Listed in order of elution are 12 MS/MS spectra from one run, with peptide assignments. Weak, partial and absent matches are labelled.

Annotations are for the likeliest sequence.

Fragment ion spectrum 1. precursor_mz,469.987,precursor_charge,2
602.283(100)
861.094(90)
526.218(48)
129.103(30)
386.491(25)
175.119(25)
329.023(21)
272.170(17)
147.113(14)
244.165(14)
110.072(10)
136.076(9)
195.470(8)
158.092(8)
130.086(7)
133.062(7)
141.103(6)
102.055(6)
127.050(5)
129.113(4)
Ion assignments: none made
Hits: not identified

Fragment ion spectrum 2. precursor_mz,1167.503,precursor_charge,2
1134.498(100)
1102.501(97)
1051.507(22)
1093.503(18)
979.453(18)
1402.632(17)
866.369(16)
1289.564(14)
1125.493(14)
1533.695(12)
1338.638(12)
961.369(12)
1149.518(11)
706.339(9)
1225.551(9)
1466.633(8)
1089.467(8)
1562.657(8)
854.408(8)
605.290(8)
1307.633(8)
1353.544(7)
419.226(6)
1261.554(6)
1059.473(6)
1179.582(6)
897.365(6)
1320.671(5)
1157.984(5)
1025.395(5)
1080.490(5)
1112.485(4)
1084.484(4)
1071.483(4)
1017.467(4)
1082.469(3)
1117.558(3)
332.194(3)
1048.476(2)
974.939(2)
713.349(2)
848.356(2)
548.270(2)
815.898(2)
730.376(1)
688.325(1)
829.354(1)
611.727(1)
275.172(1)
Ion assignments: none made
Hits: unidentified

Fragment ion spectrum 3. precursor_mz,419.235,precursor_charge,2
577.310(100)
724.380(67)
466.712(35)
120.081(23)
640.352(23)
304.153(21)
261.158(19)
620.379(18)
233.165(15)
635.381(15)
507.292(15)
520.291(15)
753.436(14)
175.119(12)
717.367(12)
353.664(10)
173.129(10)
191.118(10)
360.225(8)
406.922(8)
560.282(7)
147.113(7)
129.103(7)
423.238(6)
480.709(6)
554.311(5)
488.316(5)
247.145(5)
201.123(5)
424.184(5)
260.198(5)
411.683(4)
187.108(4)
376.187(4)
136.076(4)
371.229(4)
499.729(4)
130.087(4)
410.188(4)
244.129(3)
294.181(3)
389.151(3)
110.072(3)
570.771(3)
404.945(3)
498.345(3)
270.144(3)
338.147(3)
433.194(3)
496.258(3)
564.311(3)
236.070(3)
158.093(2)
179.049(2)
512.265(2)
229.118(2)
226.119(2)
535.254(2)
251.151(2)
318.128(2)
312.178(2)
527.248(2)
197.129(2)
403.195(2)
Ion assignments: y1+ +R (175.119), y3+ +FT (423.238), y4+ +P (520.291), y5+ +G (577.310), y6+ +F (724.380), b2+ +LF (261.158), y1-NH3+ (158.093), y5-NH3+ (560.282), a2+ (233.165), immonium F (120.081)
Hits:
  LFGPFTR | fairly confident
Modified residues: none | Calculated mass: 836.4545 Da | Bonds covered: 5 of 6 | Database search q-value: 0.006 | From protein: Cytochrome b-245 light chain (CYBA, P13498)

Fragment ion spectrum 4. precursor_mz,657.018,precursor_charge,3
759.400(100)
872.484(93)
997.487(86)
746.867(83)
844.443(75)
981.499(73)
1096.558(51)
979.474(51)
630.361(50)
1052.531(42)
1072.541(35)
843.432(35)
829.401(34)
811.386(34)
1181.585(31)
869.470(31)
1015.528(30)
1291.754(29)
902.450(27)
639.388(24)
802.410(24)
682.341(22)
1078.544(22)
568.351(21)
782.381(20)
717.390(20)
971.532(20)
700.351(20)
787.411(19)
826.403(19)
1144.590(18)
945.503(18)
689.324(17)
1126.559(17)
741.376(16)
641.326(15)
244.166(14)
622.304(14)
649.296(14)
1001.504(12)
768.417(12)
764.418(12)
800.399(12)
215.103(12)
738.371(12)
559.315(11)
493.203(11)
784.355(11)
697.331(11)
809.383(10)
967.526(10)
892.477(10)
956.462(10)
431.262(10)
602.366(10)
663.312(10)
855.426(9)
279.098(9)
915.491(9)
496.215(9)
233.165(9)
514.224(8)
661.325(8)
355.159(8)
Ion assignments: none made
Hits: no reliable match

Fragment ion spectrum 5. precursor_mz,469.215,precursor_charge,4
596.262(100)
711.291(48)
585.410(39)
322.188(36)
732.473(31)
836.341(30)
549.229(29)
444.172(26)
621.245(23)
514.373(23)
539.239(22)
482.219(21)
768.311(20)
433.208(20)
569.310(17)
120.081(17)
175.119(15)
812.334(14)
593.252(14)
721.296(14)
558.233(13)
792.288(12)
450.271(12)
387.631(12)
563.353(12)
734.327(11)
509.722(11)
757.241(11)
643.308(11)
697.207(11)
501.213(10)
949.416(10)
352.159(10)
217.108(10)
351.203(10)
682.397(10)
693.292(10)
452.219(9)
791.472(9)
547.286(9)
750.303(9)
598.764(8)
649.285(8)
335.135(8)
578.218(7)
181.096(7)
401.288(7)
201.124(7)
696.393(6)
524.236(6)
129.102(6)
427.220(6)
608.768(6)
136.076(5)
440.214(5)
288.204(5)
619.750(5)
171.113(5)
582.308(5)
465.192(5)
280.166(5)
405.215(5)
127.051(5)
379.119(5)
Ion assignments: none made
Hits: not identified

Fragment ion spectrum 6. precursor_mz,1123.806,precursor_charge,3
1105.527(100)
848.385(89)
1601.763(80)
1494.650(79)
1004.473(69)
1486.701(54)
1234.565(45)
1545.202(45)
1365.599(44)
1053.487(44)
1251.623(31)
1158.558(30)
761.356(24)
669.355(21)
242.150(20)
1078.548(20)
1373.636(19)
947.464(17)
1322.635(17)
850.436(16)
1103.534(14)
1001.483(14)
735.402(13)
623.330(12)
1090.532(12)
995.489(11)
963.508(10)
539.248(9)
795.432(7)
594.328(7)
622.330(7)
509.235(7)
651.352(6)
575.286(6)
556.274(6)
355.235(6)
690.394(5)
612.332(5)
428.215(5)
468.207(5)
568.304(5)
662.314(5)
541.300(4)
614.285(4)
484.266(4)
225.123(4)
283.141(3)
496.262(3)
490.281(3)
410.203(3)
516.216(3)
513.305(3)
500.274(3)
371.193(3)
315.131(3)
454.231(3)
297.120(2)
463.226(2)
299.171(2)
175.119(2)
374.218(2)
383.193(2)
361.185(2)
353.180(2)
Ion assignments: none made
Hits: unassigned

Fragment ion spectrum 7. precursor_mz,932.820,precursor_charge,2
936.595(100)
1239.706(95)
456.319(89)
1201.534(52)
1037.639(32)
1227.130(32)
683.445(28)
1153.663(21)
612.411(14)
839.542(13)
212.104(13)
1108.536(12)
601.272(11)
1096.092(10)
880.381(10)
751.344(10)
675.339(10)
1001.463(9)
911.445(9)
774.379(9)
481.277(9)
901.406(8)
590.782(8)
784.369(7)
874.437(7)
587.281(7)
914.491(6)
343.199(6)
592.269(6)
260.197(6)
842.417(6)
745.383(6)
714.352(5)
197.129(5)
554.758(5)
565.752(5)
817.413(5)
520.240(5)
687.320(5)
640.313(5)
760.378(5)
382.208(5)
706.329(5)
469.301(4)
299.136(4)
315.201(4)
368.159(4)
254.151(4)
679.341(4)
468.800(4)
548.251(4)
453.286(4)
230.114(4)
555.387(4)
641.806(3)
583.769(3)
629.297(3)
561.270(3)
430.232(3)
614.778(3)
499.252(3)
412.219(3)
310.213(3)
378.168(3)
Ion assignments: none made
Hits: no reliable match

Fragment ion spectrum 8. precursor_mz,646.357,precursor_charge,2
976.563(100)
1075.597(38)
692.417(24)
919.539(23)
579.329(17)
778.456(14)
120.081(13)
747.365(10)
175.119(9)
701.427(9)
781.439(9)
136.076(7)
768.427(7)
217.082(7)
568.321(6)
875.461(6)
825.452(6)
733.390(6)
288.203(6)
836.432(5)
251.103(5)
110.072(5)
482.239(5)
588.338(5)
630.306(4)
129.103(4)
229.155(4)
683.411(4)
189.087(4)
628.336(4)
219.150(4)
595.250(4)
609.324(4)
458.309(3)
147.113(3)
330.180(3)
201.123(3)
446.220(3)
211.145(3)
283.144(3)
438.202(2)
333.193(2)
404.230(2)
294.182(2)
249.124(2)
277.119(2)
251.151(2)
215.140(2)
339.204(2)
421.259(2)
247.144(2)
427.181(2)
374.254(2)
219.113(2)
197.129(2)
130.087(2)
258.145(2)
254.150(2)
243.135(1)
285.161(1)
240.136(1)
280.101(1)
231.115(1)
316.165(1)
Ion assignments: y1+ +R (175.119), y5+ (579.329), y6+ +L (692.417), y9+ +GGL (919.539), y10+ +G (976.563), b2+ +SE (217.082), a2+ (189.087), int. SL (201.123), int. LGS-H2O (240.136), int. LGS (258.145), immonium F (120.081)
Hits:
  SEVGGGLLGSLFR | leaning

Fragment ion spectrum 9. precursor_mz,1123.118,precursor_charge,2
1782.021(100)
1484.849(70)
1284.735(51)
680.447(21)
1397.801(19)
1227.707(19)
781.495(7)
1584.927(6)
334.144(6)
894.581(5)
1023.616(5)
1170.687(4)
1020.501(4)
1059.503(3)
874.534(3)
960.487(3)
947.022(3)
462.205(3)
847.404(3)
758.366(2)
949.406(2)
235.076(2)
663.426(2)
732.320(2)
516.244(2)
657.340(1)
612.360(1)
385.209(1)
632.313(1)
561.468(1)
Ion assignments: none made
Hits: no peptide assigned
Seems to contain ions of: M[Oxidation]SVQPTVSLGGFEITPPVVLR (2+, m/z 1122.11): b2+ (235.076), b3+ (334.144), b4+ (462.205), y6+ (680.447), y7+ (781.495), y8+ (894.581), y9+ (1023.616), y10+ (1170.687), y11+ (1227.707), y12+ (1284.735), y14+ (1484.849), y17+ (1782.021)

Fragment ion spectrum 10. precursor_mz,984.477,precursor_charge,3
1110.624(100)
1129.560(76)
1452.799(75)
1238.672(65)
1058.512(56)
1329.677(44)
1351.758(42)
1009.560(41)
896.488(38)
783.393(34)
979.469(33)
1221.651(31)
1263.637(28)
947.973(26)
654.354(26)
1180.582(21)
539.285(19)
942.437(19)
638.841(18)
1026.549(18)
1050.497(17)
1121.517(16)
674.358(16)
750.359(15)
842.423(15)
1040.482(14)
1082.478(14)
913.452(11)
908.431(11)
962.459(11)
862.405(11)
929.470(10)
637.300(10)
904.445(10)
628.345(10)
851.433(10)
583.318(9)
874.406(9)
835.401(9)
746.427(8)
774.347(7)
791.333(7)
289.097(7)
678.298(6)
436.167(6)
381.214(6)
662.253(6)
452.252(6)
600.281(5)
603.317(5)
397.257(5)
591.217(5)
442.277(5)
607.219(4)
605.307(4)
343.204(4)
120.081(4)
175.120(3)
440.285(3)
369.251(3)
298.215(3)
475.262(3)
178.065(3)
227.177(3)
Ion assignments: none made
Hits: no peptide assigned

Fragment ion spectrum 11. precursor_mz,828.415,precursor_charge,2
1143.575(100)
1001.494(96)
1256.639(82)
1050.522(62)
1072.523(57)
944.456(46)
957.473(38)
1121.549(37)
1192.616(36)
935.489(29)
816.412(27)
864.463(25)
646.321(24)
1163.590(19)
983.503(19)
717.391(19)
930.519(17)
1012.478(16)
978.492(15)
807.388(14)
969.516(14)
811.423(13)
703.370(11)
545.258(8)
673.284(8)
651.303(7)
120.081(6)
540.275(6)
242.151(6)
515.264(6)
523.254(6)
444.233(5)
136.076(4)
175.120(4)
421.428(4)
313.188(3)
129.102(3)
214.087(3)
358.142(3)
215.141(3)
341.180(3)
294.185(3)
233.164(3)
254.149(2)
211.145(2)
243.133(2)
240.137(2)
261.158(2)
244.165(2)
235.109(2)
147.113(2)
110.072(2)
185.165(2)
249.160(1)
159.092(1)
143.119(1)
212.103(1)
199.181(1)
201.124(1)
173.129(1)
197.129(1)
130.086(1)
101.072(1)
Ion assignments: none made
Hits: no confident match

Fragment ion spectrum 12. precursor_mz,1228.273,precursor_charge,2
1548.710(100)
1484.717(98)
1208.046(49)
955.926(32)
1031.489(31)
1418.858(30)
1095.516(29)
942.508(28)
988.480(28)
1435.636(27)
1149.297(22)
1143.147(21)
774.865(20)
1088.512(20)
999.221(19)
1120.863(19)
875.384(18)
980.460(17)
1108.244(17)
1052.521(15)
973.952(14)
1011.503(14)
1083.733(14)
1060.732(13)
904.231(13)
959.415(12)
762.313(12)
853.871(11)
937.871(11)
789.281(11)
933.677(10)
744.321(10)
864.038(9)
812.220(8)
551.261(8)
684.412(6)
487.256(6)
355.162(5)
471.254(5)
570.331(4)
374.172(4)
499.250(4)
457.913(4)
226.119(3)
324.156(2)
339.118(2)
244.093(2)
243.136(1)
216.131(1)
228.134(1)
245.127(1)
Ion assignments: none made
Hits: no confident match

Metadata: Species in the dataset: Homo sapiens and Toxoplasma gondii RH. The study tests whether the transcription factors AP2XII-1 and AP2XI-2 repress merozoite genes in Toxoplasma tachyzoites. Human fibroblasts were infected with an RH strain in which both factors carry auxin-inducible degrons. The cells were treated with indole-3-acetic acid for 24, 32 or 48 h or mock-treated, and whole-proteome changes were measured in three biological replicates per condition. Conditions of this sample: strain: RH AP2XII-1 mAID / AP2XI-2 mAID; material: infected human foreskin fibroblast cells; genotype: AP2XII-1 and AP2XI-2 conditional double knockdown (auxin-inducible degron); treatment: indole-3-acetic acid (AP2 depletion); time: 48 h; medium: DMEM with 10% fetal bovine serum. The peptides come from proteins digested with trypsin. Spectrometer: Q Exactive HF.